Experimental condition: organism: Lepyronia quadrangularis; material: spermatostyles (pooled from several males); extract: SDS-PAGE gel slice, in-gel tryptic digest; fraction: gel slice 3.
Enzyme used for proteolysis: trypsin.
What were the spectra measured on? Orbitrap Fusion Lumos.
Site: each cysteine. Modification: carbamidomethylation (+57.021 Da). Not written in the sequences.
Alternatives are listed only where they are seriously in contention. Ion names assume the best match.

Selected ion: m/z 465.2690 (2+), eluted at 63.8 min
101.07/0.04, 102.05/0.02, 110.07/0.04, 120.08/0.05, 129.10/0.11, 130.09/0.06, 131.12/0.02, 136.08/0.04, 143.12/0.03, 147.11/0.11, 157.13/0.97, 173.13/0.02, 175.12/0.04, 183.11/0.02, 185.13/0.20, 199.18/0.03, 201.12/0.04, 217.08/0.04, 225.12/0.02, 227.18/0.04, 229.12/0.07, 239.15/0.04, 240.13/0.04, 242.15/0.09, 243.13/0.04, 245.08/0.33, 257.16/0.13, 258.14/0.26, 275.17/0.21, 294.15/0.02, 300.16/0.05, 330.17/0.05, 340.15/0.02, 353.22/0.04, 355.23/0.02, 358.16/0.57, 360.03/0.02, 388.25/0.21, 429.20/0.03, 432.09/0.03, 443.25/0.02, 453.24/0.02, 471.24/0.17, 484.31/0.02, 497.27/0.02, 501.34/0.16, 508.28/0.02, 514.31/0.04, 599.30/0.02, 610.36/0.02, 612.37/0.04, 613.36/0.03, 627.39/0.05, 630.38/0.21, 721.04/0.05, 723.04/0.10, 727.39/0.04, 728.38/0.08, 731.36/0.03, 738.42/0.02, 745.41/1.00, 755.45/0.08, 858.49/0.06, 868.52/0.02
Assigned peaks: immonium E at 102.05; y1-H2O at 129.10; y1-NH3 at 130.09; y1 at 147.11; a2 at 157.13; b2 at 185.13; int. LL-CO at 199.18; int. LD-CO at 201.12; int. DE-CO at 217.08; int. EL-H2O at 225.12; int. LL at 227.18; int. LD at 229.12; int. LQ at 242.15; int. EL at 243.13; int. DE at 245.08; y2-H2O at 257.16; y2-NH3 at 258.14; y2 at 275.17; b3 at 300.16; int. LDE-H2O at 340.15; int. LLQ at 355.23; int. LDE at 358.16; y3 at 388.25; b4 at 429.20; int. LDEL at 471.24; y4-NH3 at 484.31; y4 at 501.34; y5-H2O at 612.37; y5-NH3 at 613.36; y5 at 630.38; y6-H2O at 727.39; y6-NH3 at 728.38; y6 at 745.41; y7 at 858.49
First choice: ALDELLQK
Conf.: 0.99
Lower-ranked matches: n/a
Mods: none
Elemental formula: C41H72N10O14
Calculated mass: 928.5229 Da
Precursor mass error: +0.5 ppm
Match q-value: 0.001
Neutral mass: 928.523 Da